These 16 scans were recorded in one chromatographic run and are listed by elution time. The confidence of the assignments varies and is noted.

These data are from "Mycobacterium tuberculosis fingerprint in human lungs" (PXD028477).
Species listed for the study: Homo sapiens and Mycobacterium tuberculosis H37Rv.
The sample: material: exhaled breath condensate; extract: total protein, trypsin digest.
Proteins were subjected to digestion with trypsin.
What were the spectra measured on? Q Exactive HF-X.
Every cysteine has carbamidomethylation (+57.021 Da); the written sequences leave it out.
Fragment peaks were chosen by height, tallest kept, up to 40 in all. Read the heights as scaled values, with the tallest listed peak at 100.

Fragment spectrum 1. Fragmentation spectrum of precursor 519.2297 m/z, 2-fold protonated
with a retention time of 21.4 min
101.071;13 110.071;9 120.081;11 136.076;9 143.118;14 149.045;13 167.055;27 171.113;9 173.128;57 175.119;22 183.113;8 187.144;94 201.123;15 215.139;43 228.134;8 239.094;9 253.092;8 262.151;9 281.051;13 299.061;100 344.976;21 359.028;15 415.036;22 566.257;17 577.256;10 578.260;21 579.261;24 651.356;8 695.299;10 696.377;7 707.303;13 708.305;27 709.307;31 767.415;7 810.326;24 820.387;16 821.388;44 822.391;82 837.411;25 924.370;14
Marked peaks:
175.119	y1 +R
566.257	y4 +FED
695.299	y5 +E
810.326	y6 +D
924.370	y7 +N
228.134	b2 +LN
120.081	immonium F
Hits:
1. LNDEFEDR - probable
Modifications: none | Elemental formula: C43H64N12O18 | Bond coverage: 5 of 7 | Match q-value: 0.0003 | Source protein: Alkyl hydroperoxide reductase C (ahpC, P9WQB7)

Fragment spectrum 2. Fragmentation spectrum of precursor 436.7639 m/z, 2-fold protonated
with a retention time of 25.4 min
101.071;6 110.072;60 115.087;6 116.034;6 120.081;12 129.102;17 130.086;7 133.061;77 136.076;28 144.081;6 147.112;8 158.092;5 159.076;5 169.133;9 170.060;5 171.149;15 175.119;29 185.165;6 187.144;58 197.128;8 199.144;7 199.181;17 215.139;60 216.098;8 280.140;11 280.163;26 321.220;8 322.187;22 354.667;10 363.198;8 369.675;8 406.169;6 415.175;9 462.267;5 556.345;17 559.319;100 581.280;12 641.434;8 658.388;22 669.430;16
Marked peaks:
175.119	y1 +R
363.198	y3 +ST
462.267	y4 +V
559.319	y5 +P
280.163	y5 2+
658.388	y6 +V
215.139	b2 +TL
158.092	y1-NH3
197.128	b2-H2O
187.144	a2
Hits:
1. TLVPVSTR - confident
Modifications: none | Elemental formula: C38H69N11O12 | Bond coverage: 5 of 7 | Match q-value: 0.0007 | Source protein: Probable diacyglycerol O-acyltransferase tgs1 (tgs1, P9WKC9)

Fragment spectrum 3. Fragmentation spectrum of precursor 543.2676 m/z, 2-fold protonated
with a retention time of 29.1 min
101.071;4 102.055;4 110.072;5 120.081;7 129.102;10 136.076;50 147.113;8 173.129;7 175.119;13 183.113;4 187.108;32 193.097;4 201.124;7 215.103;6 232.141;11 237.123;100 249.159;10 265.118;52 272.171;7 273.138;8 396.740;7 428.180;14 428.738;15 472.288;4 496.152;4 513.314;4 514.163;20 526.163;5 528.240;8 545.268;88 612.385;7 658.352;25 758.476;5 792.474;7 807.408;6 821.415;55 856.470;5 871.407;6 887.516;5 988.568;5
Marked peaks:
175.119	y1 +R
232.141	y2 +G
545.268	y5 +PSE
273.138	y5 2+
658.352	y6 +L
821.415	y7 +Y
265.118	b2 +TY
428.180	b3 +Y
528.240	y5-NH3
237.123	a2
102.055	immonium E
136.076	immonium Y
Hits:
1. TYYLPSEGR - confident
Modifications: none | Elemental formula: C49H72N12O16 | Bond coverage: 5 of 8 | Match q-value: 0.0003 | Source protein: Large ribosomal subunit protein bL28B (rpmB2, P9WHA9)

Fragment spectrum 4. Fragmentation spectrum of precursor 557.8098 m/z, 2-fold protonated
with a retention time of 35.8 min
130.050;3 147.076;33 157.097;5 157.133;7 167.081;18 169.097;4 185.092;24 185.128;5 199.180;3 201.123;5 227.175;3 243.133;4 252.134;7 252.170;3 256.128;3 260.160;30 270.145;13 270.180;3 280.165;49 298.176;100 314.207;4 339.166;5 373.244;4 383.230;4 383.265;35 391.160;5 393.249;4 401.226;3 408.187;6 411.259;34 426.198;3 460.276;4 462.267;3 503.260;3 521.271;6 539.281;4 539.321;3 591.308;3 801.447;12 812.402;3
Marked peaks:
462.267	y4
591.308	y5 +E
801.447	y7 +PL
401.226	y7 2+
185.128	b2 +AL
157.133	a2
Hits:
1. ALEPLEVTSR - probable
Modifications: none | Elemental formula: C48H83N13O17 | Bond coverage: 4 of 9 | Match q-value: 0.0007 | Source protein: Uncharacterized protein Rv2030c (Rv2030c, P9WLM1)

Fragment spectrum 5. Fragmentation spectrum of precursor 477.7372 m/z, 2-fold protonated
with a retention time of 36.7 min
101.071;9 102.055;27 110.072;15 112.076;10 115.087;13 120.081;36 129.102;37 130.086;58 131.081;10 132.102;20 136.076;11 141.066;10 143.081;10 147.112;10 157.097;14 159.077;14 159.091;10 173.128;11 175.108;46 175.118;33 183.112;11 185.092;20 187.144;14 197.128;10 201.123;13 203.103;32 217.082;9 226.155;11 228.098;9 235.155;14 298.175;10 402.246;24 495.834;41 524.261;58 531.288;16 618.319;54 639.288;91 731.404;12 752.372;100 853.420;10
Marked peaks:
175.118	y1 +R
524.261	y3 +WY
639.288	y4 +D
752.372	y5 +I
853.420	y6 +T
203.103	b2 +TT
185.092	b2-H2O
298.175	b3-H2O
175.108	a2
136.076	immonium Y
159.091	immonium W
Hits:
1. TTIDWYR - confident
Modifications: none | Elemental formula: C44H63N11O13 | Bond coverage: 5 of 6 | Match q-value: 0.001

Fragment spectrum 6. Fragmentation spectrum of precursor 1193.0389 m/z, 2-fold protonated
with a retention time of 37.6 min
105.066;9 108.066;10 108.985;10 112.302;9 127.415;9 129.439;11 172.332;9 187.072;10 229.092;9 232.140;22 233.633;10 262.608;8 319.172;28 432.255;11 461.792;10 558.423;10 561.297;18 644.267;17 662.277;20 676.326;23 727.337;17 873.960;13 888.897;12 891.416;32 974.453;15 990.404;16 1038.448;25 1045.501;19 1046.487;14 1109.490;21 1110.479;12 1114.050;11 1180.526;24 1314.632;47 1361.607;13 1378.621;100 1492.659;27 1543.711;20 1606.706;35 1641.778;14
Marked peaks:
232.140	y2 +GR
319.172	y3 +S
432.255	y4 +L
561.297	y5 +E
676.326	y6 +D
891.416	y8 +SQ
1038.448	y9 +M[Oxidation]
1109.490	y10 +A
1180.526	y11 +A
1378.621	y13 +PT
1492.659	y14 +N
1606.706	y15 +N
187.072	b2 +AD
974.453	y9-CH4SO
1314.632	y13-CH4SO
1361.607	y13-NH3
1641.778	y16-CH4SO
662.277	b7-H2O
990.404	b10-NH3
229.092	internal NN
Hits:
1. ADGTSTFVNNPTAAM[Oxidation]SQDELSGR - confident
Modifications: oxidation on M15 | Elemental formula: C96H153N29O40S | Bond coverage: 13 of 22 | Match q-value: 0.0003 | Source protein: Soluble secreted antigen MPT53 (mpt53, P9WG65)

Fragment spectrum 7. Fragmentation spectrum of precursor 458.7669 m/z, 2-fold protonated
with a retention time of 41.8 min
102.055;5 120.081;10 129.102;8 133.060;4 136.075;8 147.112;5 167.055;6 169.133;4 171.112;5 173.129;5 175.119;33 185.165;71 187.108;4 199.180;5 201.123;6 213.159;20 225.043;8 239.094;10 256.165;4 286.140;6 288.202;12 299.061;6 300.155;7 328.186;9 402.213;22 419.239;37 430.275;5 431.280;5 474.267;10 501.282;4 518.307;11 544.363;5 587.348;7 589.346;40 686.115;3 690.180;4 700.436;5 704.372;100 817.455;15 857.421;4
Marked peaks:
175.119	y1 +R
419.239	y3 +PF
518.307	y4 +V
589.346	y5 +A
704.372	y6 +D
817.455	y7 +L
213.159	b2 +VL
328.186	b3 +D
402.213	y3-NH3
501.282	y4-NH3
185.165	a2
171.112	internal AV
286.140	internal DAV
300.155	internal LDA
120.081	immonium F
Hits:
1. VLDAVPFR - confident
Modifications: none | Elemental formula: C43H69N11O11 | Bond coverage: 6 of 7 | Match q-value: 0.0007 | Source protein: Esterase LipI (lipI, P71668)

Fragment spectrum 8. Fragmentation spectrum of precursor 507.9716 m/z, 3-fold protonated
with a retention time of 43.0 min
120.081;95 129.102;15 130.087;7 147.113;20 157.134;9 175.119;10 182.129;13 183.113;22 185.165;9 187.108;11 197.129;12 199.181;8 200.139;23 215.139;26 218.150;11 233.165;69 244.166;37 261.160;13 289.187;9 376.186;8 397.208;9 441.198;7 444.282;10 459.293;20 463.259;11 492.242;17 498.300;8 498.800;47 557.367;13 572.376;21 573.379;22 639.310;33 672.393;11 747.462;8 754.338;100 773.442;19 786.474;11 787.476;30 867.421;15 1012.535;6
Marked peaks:
147.113	y1 +K
463.259	y8 2+
1012.535	y9 +S
129.102	y1-H2O
130.087	y1-NH3
157.134	a2
Hits:
1. ALILVSPEDRPALK - possible
Likely co-fragmented peptide: FLDFSTER (2+, m/z 507.75): y1 175.119, b2 261.160, b3 376.186, y4 492.242, y5 639.310, y6 754.338, y7 867.421

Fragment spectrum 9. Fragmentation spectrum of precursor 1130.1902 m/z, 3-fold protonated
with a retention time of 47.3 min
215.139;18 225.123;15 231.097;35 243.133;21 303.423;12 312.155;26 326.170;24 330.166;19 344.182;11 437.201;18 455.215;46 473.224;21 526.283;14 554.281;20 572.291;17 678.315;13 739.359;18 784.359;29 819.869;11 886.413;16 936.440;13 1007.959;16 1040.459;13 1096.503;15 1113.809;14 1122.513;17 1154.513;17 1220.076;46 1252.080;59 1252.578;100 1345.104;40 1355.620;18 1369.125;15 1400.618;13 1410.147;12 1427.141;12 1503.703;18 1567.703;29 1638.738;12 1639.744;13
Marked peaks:
1355.620	y12
678.315	y12 2+
1567.703	y14 +PD
784.359	y14 2+
1638.738	y15 +A
819.869	y15 2+
1096.503	y20 2+
1252.080	y23 2+ +PVD
1345.104	y25 2+ +GE
243.133	b2 +EL
344.182	b3 +T
473.224	b4 +E
572.291	b5 +V
886.413	b8 +QGE
1503.703	y14-CH4SO
1220.076	y23-CH4SO 2+
1400.618	y26-NH3 2+
225.123	b2-H2O
326.170	b3-H2O
455.215	b4-H2O
554.281	b5-H2O
739.359	b7-H2O
215.139	a2
231.097	internal TE
312.155	internal PVD
330.166	internal TEV
1252.578	y23 2+ isotope
1639.744	y15 isotope
Hits:
1. ELTEVQGEPVDIGGYYAPDSDM[Oxidation]TTAVM[Oxidation]RPSK - probable
Modifications: oxidation on M22 and oxidation on M27 | Elemental formula: C144H226N36O54S2 | Bond coverage: 10 of 30 | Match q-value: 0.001 | Source protein: Isocitrate dehydrogenase [NADP] 2 (icd-2, O53611)

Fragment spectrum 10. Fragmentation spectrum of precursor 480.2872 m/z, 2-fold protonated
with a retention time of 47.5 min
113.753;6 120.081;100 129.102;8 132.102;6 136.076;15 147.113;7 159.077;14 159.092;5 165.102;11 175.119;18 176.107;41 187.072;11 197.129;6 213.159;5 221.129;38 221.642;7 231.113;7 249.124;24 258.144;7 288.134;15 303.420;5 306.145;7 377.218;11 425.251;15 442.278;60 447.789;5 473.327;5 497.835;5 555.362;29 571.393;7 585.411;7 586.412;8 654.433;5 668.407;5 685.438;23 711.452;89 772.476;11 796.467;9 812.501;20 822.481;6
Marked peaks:
175.119	y1 +R
442.278	y4 +PGL
221.642	y4 2+
555.362	y5 +I
654.433	y6 +V
711.452	y7 +G
812.501	y8 +T
249.124	b2 +FT
306.145	b3 +G
425.251	y4-NH3
231.113	b2-H2O
288.134	b3-H2O
221.129	a2
159.077	internal TG
213.159	internal VI
258.144	internal TGV
120.081	immonium F
Hits:
1. FTGVIPGLR - confident
Modifications: none | Elemental formula: C45H74N12O11 | Bond coverage: 6 of 8 | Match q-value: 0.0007 | Source protein: Uncharacterized protein (Rv0307c, O07234)

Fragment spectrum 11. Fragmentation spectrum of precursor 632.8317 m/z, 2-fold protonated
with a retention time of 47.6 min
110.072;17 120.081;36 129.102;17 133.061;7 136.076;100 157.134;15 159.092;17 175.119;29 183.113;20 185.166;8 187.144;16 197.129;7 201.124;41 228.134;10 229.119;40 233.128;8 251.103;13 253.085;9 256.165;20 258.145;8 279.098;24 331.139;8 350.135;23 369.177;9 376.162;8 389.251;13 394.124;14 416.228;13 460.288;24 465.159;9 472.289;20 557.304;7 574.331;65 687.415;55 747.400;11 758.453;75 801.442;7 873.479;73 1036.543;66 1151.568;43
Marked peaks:
175.119	y1 +R
389.251	y3 +TL
460.288	y4 +A
574.331	y5 +N
687.415	y6 +L
758.453	y7 +A
873.479	y8 +D
1036.543	y9 +Y
1151.568	y10 +D
229.119	b2 +LD
557.304	y5-NH3
201.124	a2
228.134	internal LN
251.103	internal DY-CO
279.098	internal DY
350.135	internal YDA
394.124	internal DYD
465.159	internal DYDA
136.076	immonium Y
Hits:
1. LDYDALNATLR - confident
Modifications: none | Elemental formula: C55H89N15O19 | Bond coverage: 9 of 10 | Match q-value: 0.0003 | Source protein: Coproheme decarboxylase (chdC, P9WL45)

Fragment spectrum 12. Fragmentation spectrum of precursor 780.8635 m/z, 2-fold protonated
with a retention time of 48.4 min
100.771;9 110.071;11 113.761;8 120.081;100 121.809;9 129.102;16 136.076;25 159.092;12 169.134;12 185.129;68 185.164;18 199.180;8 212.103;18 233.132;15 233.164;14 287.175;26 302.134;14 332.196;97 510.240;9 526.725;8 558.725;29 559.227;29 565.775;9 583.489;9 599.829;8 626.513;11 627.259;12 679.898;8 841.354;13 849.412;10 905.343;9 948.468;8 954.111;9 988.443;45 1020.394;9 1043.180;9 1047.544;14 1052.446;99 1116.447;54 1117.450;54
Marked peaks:
627.259	y5
905.343	y7 +YD
1116.447	y9 +PN
558.725	y9 2+
185.129	b2 +IA
332.196	b3 +F
841.354	y7-CH4SO
1052.446	y9-CH4SO
526.725	y9-CH4SO 2+
212.103	internal PN
120.081	immonium F
136.076	immonium Y
559.227	y9 2+ isotope
1117.450	y9 isotope
Hits:
1. IAFLPNYDM[Oxidation]SM[Oxidation]AR - probable
Modifications: oxidation on M9 and oxidation on M11 | Elemental formula: C68H105N17O21S2 | Bond coverage: 5 of 12 | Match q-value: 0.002 | Source protein: Glycogen phosphorylase (glgP, P9WMW1)

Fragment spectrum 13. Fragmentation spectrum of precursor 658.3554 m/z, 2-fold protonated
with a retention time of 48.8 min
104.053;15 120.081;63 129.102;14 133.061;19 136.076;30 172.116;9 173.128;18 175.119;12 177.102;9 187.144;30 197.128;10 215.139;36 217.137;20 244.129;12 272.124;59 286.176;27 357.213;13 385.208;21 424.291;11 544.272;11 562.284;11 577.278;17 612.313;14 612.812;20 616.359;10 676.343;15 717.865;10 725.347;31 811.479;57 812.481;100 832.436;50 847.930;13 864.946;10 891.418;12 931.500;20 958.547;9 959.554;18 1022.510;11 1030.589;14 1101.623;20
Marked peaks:
577.278	y7
676.343	y8 +V
832.436	y10 +GV
931.500	y11 +V
272.124	b3 +DGV
385.208	b4 +L
129.102	y1-H2O
244.129	a3
104.053	immonium M
Hits:
1. DGVLVGVVGGGMAGK - probable
Modifications: none | Elemental formula: C56H98N16O18S | Bond coverage: 5 of 14 | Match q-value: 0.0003 | Source protein: Ferredoxin reductase (Rv0688, P95034)
Likely co-fragmented peptide: TLAAFPVAAAQVR (2+, m/z 657.88): y1 175.119, b2 215.139, b3 286.176, b4 357.213, y8 811.479, y9 958.547

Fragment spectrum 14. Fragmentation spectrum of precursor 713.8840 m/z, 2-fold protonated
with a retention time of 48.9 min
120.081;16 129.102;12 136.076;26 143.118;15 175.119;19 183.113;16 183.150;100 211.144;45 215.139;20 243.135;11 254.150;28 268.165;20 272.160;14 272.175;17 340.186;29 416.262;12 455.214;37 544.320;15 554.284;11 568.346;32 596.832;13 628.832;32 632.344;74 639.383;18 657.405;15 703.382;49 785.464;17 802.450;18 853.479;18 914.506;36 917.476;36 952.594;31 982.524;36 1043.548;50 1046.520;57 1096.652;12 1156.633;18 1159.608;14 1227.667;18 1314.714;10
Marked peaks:
632.344	y6
703.382	y7 +A
802.450	y8 +V
917.476	y9 +D
1046.520	y10 +E
1159.608	y11 +I
628.832	y12 2+ +P
268.165	b3 +GLP
129.102	y1-H2O
568.346	y6-CH4SO
639.383	y7-CH4SO
853.479	y9-CH4SO
982.524	y10-CH4SO
596.832	y12-CH4SO 2+
143.118	a2
340.186	internal PIE
455.214	internal PIED
554.284	internal PIEDV
Hits:
1. GLPIEDVAPAGM[Oxidation]LK - confident
Modifications: oxidation on M12 | Elemental formula: C63H107N15O20S | Bond coverage: 7 of 13 | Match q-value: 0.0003 | Source protein: Small ribosomal subunit protein uS5 (rpsE, P9WH33)

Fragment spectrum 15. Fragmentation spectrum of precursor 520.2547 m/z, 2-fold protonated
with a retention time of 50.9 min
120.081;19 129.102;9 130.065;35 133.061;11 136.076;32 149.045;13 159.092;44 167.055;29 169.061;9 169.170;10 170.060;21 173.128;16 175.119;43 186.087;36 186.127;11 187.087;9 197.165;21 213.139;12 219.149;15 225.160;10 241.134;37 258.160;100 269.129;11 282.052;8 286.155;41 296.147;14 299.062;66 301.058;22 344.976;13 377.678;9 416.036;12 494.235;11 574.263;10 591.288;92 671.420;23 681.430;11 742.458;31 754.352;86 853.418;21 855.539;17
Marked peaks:
175.119	y1 +R
494.235	y4 +FGD
591.288	y5 +P
296.147	y5 2+
754.352	y6 +Y
377.678	y6 2+
853.418	y7 +V
286.155	b2 +WV
574.263	y5-NH3
258.160	a2
120.081	immonium F
136.076	immonium Y
159.092	immonium W
Hits:
1. WVYPFGDR - confident
Modifications: none | Elemental formula: C51H66N12O12 | Bond coverage: 5 of 7 | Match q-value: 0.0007 | Source protein: Zinc chaperone Rv0106 (Rv0106, P9WPI5)

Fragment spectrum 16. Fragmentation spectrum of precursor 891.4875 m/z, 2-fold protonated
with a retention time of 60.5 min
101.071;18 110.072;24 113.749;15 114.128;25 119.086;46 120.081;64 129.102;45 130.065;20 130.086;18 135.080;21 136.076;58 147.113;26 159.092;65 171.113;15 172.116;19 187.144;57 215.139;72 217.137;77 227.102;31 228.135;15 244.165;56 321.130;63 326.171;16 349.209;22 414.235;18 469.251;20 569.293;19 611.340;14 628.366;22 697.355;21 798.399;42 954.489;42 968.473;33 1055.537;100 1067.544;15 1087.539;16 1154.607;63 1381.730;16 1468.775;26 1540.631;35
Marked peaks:
147.113	y1 +K
349.209	y3 +TT
569.293	y5 +GY
697.355	y6 +Q
798.399	y7 +T
954.489	y9 +GV
1055.537	y10 +T
1154.607	y11 +V
1381.730	y13 +NL
1468.775	y14 +S
215.139	b2 +TL
628.366	b6
129.102	y1-H2O
130.086	y1-NH3
611.340	b6-NH3
187.144	a2
228.135	internal NL
414.235	internal LVSN
101.071	immonium Q
136.076	immonium Y
Hits:
1. TLVSNLVTGVTQGYTTK - confident
Modifications: none | Elemental formula: C78H132N20O27 | Bond coverage: 11 of 16 | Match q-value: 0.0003 | Source protein: Large ribosomal subunit protein uL6 (rplF, P9WH81)